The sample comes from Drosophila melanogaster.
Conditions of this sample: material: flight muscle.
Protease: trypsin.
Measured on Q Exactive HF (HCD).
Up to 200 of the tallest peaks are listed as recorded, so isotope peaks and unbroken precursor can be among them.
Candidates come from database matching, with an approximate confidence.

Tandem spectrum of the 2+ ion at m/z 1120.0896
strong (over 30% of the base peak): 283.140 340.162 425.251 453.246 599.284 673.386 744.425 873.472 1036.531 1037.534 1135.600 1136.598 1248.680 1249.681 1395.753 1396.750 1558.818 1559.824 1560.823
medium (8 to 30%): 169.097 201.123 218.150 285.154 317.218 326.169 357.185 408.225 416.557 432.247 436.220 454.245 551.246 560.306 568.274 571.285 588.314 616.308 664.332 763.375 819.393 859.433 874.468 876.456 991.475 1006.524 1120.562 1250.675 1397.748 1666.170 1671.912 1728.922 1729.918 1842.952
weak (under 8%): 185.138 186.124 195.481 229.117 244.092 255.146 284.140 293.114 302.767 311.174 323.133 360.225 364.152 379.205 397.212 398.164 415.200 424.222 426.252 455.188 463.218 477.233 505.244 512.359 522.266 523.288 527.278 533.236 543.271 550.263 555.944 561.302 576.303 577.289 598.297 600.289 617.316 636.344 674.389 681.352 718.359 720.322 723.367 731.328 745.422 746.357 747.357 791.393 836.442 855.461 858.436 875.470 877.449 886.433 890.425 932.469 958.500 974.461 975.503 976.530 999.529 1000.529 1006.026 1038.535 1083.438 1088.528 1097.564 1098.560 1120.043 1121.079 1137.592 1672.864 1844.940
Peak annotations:
218.150  y2 +AK
317.218  y3 +V
432.247  y4 +D
560.306  y5 +Q
673.386  y6 +L
744.425  y7 +A
873.472  y8 +E
1036.531  y9 +Y
1135.600  y10 +V
1248.680  y11 +L
1395.753  y12 +F
1558.818  y13 +Y
1671.912  y14 +L
836.442  y14++
1728.922  y15 +G
1842.952  y16 +N
1006.026  y18++ +PA
229.117  b2 +DL
326.169  b3 +P
397.212  b4 +A
568.274  b6 +NG
681.352  b7 +L
991.475  b9 +YF
543.271  y5-NH3
855.461  y8-H2O
379.205  b4-H2O
550.263  b6-H2O
551.246  b6-NH3
664.332  b7-NH3
974.461  b9-NH3
201.123  a2
169.097  int(PA)
244.092  int(QD)
283.140  int(PAN)
285.154  int(NGL)
293.114  int(YE)
340.162  int(PANG)
360.225  int(FLV)
364.152  int(YEA)
424.222  int(LYF)
453.246  int(PANGL)
463.218  int(VYEA)
477.233  int(YEAL)
523.288  int(YFLV)
616.308  int(PANGLY)
284.140  int(PAN) iso1
454.245  int(PANGL) iso1
617.316  int(PANGLY) iso1
674.389  y6 iso1
745.422  y7 iso1
874.468  y8 iso1
875.470  y8 iso2
1006.524  y18++ iso1
1037.534  y9 iso1
1038.535  y9 iso2
1136.598  y10 iso1
1137.592  y10 iso2
1249.681  y11 iso1
1250.675  y11 iso2
1396.750  y12 iso1
1397.748  y12 iso2
1559.824  y13 iso1
1560.823  y13 iso2
1729.918  y15 iso1
Candidate peptides: {"DLPANGLYFLVYEALQDVAK": "99%"}
Mods: none
Calculated monoisotopic mass: 2238.1572 Da
Precursor mass error: +3.3 ppm
Share of listed intensity explained: 75%
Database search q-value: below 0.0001
Protein: Congested-like trachea protein (colt, Q9VQG4)
Organism: Drosophila melanogaster
Neutral mass: 2238.165 Da
Residues whose order the peaks leave open: D1-L2, A19-K20